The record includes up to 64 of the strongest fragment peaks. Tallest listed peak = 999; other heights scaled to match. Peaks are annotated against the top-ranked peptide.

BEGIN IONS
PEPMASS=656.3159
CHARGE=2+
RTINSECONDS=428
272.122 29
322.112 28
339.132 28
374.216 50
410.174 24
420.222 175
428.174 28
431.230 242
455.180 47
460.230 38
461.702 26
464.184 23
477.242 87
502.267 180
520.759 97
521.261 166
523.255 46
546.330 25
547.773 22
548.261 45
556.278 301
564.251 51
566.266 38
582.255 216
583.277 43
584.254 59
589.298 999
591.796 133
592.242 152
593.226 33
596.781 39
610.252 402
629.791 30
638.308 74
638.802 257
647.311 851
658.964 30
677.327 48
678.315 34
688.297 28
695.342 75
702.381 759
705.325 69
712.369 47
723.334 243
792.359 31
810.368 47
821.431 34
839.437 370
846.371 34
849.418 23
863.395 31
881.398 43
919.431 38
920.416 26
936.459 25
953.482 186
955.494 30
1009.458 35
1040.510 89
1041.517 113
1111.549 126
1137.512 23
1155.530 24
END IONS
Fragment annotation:
ion	m/z
y4	431.23
y5 +A	502.27
y6 +S	589.30
y7 +I	702.38
y8 +H	839.44
y8(2+)	420.22
y9 +N	953.48
y9(2+)	477.24
y10 +S	1040.51
y10(2+)	520.76
y11 +A	1111.55
y11(2+)	556.28
y12(2+) +A	591.80
b3 +EAA	272.12
b6 +SNH	610.25
b7 +I	723.33
b8 +S	810.37
b9 +A	881.40
b11 +GA	1009.46
b12 +Q	1137.51
y8-H2O	821.43
y9-NH3	936.46
y12-NH3(2+)	583.28
b5-H2O	455.18
b6-H2O	592.24
b6-NH3	593.23
b7-H2O	705.33
b8-H2O	792.36
b9-H2O	863.40
b10-H2O	920.42
a6	582.26
a7	695.34
precursor-H2O(2+)	647.31
int ASNH	410.17
y10 isotope	1041.52
Assignment: EAASNHISAGAQR - 99%
Modifications: none
Elemental formula: C52H86N20O20
Precursor error: -11.8 ppm
Backbone bonds with an ion: 11 of 12
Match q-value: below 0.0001
Neutral mass: 1310.617 Da
Peptide ends: one end was not made by the enzyme

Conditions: Cleavage enzyme: trypsin. Acquired on timsTOF Pro.